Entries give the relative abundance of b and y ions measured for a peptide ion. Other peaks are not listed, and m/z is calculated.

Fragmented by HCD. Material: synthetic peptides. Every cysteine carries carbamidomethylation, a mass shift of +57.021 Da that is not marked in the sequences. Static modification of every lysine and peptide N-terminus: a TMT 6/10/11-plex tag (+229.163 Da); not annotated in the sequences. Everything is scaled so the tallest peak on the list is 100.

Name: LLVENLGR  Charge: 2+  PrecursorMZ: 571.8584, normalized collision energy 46
175.119 <72> (y1)
232.140 <17> (y2)
343.254 <85> (b1)
345.224 <14> (y3)
456.338 <100> (b2)
459.267 <35> (y4)
555.407 <57> (b3)
588.310 <10> (y5)
684.449 <50> (b4)
687.378 <13> (y6)
798.492 <23> (b5)
800.462 <17> (y7)

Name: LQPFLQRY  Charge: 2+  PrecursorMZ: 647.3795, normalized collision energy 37
182.081 <16> (y1)
338.182 <9> (y2)
343.254 <53> (b1)
466.241 <7> (y3)
471.313 <100> (b2)
556.843 <19> (b7^2+)
568.366 <6> (b3)
579.325 <7> (y4)
715.434 <55> (b4)
726.393 <7> (y5)
823.446 <73> (y6)
828.518 <37> (b5)
951.505 <43> (y7)
956.577 <24> (b6)

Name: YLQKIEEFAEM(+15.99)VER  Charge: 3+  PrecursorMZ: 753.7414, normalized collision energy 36
175.119 <89> (y1)
393.234 <44> (b1)
496.321 <56> (b4^2+)
506.318 <22> (b2)
552.863 <33> (b5^2+)
617.384 <56> (b6^2+)
634.376 <11> (b3)
681.905 <78> (b7^2+)
755.440 <56> (b8^2+)
790.958 <56> (b9^2+)
855.479 <100> (b10^2+)
928.997 <22> (b11^2+)
1043.053 <11> (b13^2+)

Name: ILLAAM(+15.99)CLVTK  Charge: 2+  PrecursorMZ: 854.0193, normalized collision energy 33
343.254 <100> (b1)
376.276 <47> (y1)
456.338 <87> (b2)
477.323 <63> (y2)
569.422 <70> (b3)
576.392 <25> (y3)
640.460 <49> (b4)
689.476 <12> (y4)
711.497 <29> (b5)
849.507 <15> (y5)
858.532 <5> (b6)
996.542 <4> (y6)
1018.563 <2> (b7)
1131.647 <2> (b8)
1138.616 <7> (y8)
1230.715 <3> (b9)
1251.700 <4> (y9)
1364.784 <2> (y10)

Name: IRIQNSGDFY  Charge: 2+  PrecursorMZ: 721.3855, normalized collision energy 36
182.081 <7> (y1)
329.150 <6> (y2)
343.254 <3> (b1)
427.774 <3> (b5^2+)
471.290 <3> (b6^2+)
499.355 <3> (b2)
499.801 <3> (b7^2+)
557.314 <100> (b8^2+)
612.439 <2> (b3)
630.849 <7> (b9^2+)
740.498 <2> (b4)
854.541 <3> (b5)
998.594 <2> (b7)
1099.517 <2> (y9)
1113.621 <20> (b8)

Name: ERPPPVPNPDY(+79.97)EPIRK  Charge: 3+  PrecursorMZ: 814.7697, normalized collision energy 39
266.692 <10> (y2^2+)
355.213 <15> (b4^2+)
359.213 <33> (b1)
371.760 <73> (y4^2+)
376.276 <63> (y1)
403.740 <35> (b5^2+)
436.282 <7> (y5^2+)
453.274 <28> (b6^2+)
501.800 <14> (b7^2+)
515.314 <100> (b2)
532.377 <11> (y2)
557.797 <88> (y6^2+)
558.822 <35> (b8^2+)
607.348 <3> (b9^2+)
612.367 <5> (b3)
663.836 <41> (y8^2+)
664.862 <42> (b10^2+)
742.514 <24> (y4)
769.384 <37> (y10^2+)
806.472 <5> (b5)
905.541 <31> (b6)
964.498 <7> (y14^2+)
1034.017 <3> (b15^2+)
1114.586 <8> (y6)
1116.636 <12> (b8)
1326.666 <8> (y8)
1328.716 <19> (b10)
1537.761 <4> (y10)

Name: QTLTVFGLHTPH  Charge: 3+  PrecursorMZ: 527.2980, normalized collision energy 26
120.081 <51> (imm. F)
156.077 <46> (y1)
246.122 <24> (y4^2+)
253.130 <39> (y2)
302.664 <13> (y5^2+)
331.174 <28> (y6^2+)
354.177 <22> (y3)
358.229 <3> (b1)
404.709 <100> (y7^2+)
454.243 <23> (y8^2+)
459.276 <28> (b2)
491.236 <33> (y4)
504.767 <14> (y9^2+)
572.361 <40> (b3)
604.320 <12> (y5)
613.858 <17> (b9^2+)
661.342 <73> (y6)
664.382 <24> (b10^2+)
673.408 <94> (b4)
712.909 <14> (b11^2+)
772.477 <85> (b5)
808.410 <70> (y7)
907.478 <11> (y8)
919.545 <11> (b6)
976.567 <25> (b7)
1008.526 <10> (y9)
1089.651 <12> (b8)

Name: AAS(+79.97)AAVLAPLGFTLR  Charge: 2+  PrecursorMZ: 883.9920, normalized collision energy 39
175.119 <60> (y1)
288.203 <14> (y2)
301.207 <100> (b1)
372.244 <50> (b2)
389.251 <6> (y3)
536.319 <6> (y4)
593.341 <10> (y5)
681.317 <14> (b5)
706.425 <4> (y6)
780.385 <16> (b6)
803.477 <51> (y7)
874.515 <38> (y8)
893.469 <8> (b7)
964.507 <4> (b8)
987.599 <42> (y9)
1086.667 <25> (y10)
1157.704 <24> (y11)
1228.741 <32> (y12)

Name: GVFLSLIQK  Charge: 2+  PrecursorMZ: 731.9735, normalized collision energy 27
287.192 <26> (b1)
376.276 <79> (y1)
386.260 <100> (b2)
504.334 <78> (y2)
533.328 <40> (b3)
617.418 <50> (y3)
646.413 <66> (b4)
733.445 <61> (b5)
817.534 <51> (y5)
846.529 <33> (b6)
930.619 <21> (y6)
959.613 <32> (b7)
1077.687 <32> (y7)
1087.671 <15> (b8)

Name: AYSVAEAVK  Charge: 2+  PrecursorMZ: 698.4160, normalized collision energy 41
301.207 <100> (b1)
376.276 <85> (y1)
464.271 <61> (b2)
475.344 <42> (y2)
546.381 <46> (y3)
551.303 <97> (b3)
650.371 <53> (b4)
675.424 <20> (y4)
721.408 <55> (b5)
746.461 <36> (y5)
845.529 <11> (y6)
850.451 <71> (b6)
921.488 <42> (b7)
932.561 <15> (y7)
1020.556 <11> (b8)
1095.625 <11> (y8)

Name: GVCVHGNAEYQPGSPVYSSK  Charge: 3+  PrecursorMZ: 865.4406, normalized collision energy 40
287.192 <8> (b1)
376.276 <50> (y1)
386.260 <20> (b2)
391.713 <51> (b5^2+)
420.223 <53> (b6^2+)
463.308 <37> (y2)
477.245 <100> (b7^2+)
512.763 <73> (b8^2+)
546.291 <87> (b3)
550.340 <58> (y3)
577.285 <52> (b9^2+)
645.359 <91> (b4)
658.816 <10> (b10^2+)
713.403 <73> (y4)
782.418 <30> (b5)
812.472 <14> (y5)
839.440 <11> (b6)
909.524 <38> (y6)
953.482 <17> (b7)
1024.520 <8> (b8)
1053.578 <8> (y8)
1150.631 <25> (y9)
1153.562 <12> (b9)
1154.565 <6> (y19^2+)
1316.625 <4> (b10)